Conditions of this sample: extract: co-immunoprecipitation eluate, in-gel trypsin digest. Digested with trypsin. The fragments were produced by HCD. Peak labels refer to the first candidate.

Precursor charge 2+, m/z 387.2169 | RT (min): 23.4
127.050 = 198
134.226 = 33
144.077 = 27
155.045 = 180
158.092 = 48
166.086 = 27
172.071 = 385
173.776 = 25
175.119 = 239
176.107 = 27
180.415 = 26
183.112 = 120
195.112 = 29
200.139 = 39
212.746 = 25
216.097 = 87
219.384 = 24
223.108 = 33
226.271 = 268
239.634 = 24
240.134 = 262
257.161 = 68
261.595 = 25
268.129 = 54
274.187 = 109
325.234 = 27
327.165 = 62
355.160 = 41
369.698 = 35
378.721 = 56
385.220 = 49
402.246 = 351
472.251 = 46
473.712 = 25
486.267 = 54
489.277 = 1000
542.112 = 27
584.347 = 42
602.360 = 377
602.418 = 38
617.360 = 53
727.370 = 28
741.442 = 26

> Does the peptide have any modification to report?
No, nothing to report.

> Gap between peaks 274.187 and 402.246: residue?
The observed gap, 128.059, agrees with the residue mass of glutamine (Q), 128.059.

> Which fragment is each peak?
y1 +R = 175.119, y2 +V = 274.187, y3 +Q = 402.246, y4 +S = 489.277, y5 +I = 602.360, b2 +GN = 172.071, y1-17 = 158.092, y3-17 = 385.220, y4-17 = 472.251, y5-18 = 584.347, b2-17 = 155.045, b3-17 = 268.129, b4-17 = 355.160, a2 = 144.077, a3 = 257.161, int SQ = 216.097

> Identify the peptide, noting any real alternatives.
GNISQVR
ID confidence: 99%
Competing matches: none

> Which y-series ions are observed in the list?
y1, y2, y3, y4 and y5.

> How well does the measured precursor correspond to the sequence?
Calc. m/z 387.2169, error +0.1 ppm.